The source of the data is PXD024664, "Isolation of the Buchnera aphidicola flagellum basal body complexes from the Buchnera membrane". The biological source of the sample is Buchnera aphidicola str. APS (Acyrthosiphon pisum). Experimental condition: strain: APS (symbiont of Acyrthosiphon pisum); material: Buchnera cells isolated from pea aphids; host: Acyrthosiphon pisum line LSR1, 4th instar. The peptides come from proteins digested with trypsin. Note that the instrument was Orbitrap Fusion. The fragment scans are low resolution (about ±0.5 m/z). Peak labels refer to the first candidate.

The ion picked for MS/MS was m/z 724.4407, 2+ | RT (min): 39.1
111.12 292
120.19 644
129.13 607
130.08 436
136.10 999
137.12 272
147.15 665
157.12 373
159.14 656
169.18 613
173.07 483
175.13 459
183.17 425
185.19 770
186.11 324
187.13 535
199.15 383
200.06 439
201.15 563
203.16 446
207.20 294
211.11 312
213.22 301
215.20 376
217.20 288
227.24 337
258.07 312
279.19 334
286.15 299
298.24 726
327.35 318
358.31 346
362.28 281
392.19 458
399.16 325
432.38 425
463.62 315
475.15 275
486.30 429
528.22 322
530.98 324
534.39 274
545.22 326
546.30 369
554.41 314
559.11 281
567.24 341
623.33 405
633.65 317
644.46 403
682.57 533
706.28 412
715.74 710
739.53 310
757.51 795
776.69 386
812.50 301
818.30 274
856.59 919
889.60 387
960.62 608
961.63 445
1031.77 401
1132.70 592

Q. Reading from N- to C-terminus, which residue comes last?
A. K, that is, lysine.

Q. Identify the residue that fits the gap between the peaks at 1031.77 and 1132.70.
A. The difference is 100.93, which corresponds to threonine (T), residue mass 101.05.

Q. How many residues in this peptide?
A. 14 residues.

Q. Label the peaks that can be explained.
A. 129.13 y1-H2O, 147.15 y1, 175.13 a2, 185.19 b2-H2O, 203.16 b2, 298.24 b3-H2O, 362.28 y3, 399.16 b4-H2O, 475.15 y4, 559.11 b6, 715.74 precursor-H2O^2, 776.69 y7, 889.60 y8, 960.62 y9, 961.63 y9 iso1, 1031.77 y10, 1132.70 y11

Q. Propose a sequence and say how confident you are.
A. TTLTAAITTVLSKK
Match probability: 99%

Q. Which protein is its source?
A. Elongation factor Tu (tuf, O31297), residues 26 to 39.

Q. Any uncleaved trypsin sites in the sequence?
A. Yes, 1: after K13.

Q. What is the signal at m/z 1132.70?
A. The ion at m/z 1132.70 is y11, corresponding to the last 11 residues (TAAITTVLSKK), charge 1+.